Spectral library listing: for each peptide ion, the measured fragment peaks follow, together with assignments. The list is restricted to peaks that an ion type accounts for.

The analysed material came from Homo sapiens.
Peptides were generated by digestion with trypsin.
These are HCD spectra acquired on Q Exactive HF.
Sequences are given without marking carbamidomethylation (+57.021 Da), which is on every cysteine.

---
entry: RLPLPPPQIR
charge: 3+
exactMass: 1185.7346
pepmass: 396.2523
productMz: [175.119,270.193,271.176,288.203,452.334,480.329,513.315,610.368]
I: [100,25,17,58,37,72,41,48]
assignment: ["y1","b2","y2-17","y2","a4","b4","y4","y5"]
ID confidence: near certain